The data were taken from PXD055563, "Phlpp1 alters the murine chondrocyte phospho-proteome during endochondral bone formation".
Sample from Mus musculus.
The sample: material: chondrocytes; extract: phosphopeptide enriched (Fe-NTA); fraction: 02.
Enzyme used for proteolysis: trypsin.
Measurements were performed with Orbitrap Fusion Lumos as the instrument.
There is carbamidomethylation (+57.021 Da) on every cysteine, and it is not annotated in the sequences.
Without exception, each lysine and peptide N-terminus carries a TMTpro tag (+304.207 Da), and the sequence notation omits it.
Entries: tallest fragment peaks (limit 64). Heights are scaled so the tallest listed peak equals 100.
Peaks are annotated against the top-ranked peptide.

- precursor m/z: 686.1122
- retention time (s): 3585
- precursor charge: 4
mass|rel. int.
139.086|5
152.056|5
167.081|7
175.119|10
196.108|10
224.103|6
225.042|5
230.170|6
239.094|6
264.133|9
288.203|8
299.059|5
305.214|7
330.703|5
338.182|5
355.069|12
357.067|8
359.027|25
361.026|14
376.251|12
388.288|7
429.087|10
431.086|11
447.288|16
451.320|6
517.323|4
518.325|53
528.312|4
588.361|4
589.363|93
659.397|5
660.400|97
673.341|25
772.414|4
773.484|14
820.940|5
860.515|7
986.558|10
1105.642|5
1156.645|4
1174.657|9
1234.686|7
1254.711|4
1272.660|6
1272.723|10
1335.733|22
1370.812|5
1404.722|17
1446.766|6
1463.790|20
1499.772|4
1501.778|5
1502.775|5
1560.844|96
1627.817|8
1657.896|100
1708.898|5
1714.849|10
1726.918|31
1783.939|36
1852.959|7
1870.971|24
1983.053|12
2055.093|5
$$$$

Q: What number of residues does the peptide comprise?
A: 20 residues.

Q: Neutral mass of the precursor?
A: 2740.420 Da, obtained as 4 × (m/z − 1.00728).

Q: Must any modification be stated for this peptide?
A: Yes, it bears phosphorylation on S9.

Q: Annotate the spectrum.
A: 175.12 -> y1+, 305.21 -> cleaved tag, 338.18 -> y2+, 376.25 -> b1+, 447.29 -> b2+, 518.33 -> b3+, 589.36 -> b4+, 660.40 -> b5+, 673.34 -> y5+, 772.41 -> y10-NH3++, 773.48 -> b6+, 820.94 -> y11-NH3++, 860.52 -> b7+, 986.56 -> b9-H3PO4+, 1105.64 -> y6+, 1234.69 -> y7+, 1335.73 -> y8+, 1446.77 -> y9-NH3+, 1463.79 -> y9+, 1560.84 -> y10+, 1657.90 -> y11+, 1726.92 -> y12-H3PO4+, 1783.94 -> y13-H3PO4+, 1870.97 -> y14-H3PO4+, 2055.09 -> y16-H3PO4+

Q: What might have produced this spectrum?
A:
  AAAAALSGS[Phospho]PPQTEKPTHYR [0.99]

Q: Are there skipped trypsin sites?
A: No missed cleavages.